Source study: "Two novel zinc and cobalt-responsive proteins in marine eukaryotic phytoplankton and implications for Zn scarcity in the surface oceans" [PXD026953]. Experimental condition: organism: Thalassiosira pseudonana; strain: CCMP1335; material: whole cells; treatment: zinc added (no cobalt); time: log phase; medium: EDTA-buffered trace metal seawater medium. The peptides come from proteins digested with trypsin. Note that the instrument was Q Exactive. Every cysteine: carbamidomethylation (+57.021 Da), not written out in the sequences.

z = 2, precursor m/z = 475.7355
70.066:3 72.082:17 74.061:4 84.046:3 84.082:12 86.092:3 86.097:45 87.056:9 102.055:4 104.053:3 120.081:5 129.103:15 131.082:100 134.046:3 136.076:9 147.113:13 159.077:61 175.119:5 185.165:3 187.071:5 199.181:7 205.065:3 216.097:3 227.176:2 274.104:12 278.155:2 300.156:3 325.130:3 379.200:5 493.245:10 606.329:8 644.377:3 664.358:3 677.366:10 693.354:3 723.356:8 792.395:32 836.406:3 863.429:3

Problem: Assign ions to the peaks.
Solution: y_1 +K (147.113), y_2 +M (278.155), y_3 +T (379.200), y_4 +N (493.245), y_5 +I (606.329), y_6 +A (677.366), y_7 +D (792.395), y_8 +A (863.429), b_2 +SA (159.077), b_3 +D (274.104), y_1-H2O (129.103), a_2 (131.082), int(AD) (187.071), int(NT) (216.097), int(DAI) (300.156), immonium T (74.061), immonium K-NH3 (84.082), immonium L/I (86.097), immonium N (87.056), immonium M (104.053)

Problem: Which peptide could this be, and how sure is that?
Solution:
  SADAINTMK, very high

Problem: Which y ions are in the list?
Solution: y1, y2, y3, y4, y5, y6, y7 and y8.

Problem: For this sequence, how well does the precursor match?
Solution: Calc. m/z 475.7342, error +2.7 ppm.

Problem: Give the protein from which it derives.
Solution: Fucoxanthin chlorophyll a/c light-harvesting protein (Lhcr11, B8BU33, Thalassiosira pseudonana), residues 202 to 210.